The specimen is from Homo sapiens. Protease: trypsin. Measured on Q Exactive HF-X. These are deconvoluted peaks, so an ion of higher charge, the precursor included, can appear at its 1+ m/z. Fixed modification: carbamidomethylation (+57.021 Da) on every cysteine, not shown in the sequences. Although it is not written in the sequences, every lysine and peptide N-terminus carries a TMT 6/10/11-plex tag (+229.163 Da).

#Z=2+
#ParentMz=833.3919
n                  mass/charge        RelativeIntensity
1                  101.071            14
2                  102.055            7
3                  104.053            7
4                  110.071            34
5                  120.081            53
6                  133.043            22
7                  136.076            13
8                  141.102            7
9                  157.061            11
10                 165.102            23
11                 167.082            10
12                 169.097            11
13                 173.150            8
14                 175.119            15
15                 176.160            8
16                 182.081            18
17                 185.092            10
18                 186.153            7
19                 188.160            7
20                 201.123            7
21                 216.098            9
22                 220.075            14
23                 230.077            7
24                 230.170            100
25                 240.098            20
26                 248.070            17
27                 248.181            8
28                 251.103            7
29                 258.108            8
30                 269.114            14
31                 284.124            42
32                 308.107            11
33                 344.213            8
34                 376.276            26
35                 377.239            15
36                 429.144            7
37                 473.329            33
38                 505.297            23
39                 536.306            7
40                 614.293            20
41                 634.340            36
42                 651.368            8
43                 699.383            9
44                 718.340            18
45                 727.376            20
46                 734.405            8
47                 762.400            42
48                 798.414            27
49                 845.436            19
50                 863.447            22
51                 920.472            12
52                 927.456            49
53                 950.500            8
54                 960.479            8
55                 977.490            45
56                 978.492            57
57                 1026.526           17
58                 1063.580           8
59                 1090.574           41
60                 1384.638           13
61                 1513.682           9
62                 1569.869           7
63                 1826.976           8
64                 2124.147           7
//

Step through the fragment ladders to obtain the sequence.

A neutral mass of 1664.769 Da follows from the precursor at m/z 833.3919 with charge 2+.

Series: y; read from: C-terminus; start: water plus a proton (19.018):
y1 182.081: +163.063 = Y
y2 269.114: +87.033 = S
y3 429.144: +160.030 = C(+57.02)
From: last y ion; to: whole peptide (MH+); difference: 1236.63 = unidentified residues

The b-ion series, read from the N-terminus, with a start of 1.007 (one proton):
b1 377.239: +376.232 = F with the terminal +229.16
b2 505.297: +128.058 = Q
b3 634.340: +129.043 = E
b4 762.400: +128.060 = Q
b5 863.447: +101.047 = T
b6 977.490: +114.043 = N
b7 1090.574: +113.084 = L/I

Joining the ladders at b 1090.574 and y 429.144: 147.07 = F

Matched to FQEQTNIFCSY, 1664.771 Da calc. Telling L from I takes more than these masses.

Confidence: 0.99
Interpreted peaks: {"imm(Q)": 101.071, "imm(E)": 102.055, "imm(F)": 120.081, "imm(C(cam))": 133.043, "imm(Y)": 136.076, "y1": 182.081, "cleaved tag": 230.170, "y2-18": 251.103, "y2": 269.114, "b1": 377.239, "y3": 429.144, "b2": 505.297, "b3": 634.340, "a4": 734.405, "b4": 762.400, "b5-18": 845.436, "b5": 863.447, "b6": 977.490, "b7": 1090.574}